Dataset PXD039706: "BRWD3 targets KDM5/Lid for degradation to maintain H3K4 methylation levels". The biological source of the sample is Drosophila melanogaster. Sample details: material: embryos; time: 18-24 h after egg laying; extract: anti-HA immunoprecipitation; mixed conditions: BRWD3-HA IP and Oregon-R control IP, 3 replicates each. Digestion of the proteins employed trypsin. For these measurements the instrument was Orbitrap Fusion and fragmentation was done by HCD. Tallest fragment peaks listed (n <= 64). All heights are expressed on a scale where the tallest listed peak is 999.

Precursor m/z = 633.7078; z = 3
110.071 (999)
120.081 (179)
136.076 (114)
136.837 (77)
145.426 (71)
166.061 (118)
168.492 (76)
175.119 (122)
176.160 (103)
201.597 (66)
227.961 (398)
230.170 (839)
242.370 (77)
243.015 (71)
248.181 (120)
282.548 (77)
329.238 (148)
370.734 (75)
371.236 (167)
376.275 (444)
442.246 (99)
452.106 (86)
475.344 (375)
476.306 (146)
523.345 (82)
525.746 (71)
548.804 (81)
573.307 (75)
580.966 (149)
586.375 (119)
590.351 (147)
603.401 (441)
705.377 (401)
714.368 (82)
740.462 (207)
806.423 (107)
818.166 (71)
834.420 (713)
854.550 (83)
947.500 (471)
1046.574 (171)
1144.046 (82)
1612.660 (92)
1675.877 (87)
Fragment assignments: {"376.275": "y1 +K[TMT6plex]", "475.344": "y2 +V", "603.401": "y3 +Q", "740.462": "y4 +H", "370.734": "y4^2", "329.238": "b1 +[TMT6plex]-V", "476.306": "b2 +F", "590.351": "b3 +N", "705.377": "b4 +D", "834.420": "b5 +E", "947.500": "b6 +L", "1046.574": "b7 +V", "586.375": "y3-NH3", "806.423": "a5", "110.071": "imm H", "120.081": "imm F", "230.170": "cleaved tag"}
Assignment: [TMT6plex]-VFNDELVLHQVK[TMT6plex] [firm]
Modified residues: a TMT 6/10/11-plex tag on the N-terminus and a TMT 6/10/11-plex tag on K12 | Elemental formula: C82[13C]8H145N19[15N]2O23 | Calculated monoisotopic mass: 1898.1031 Da | Neutral mass: 1898.102 Da | Residues the ladder does not order: none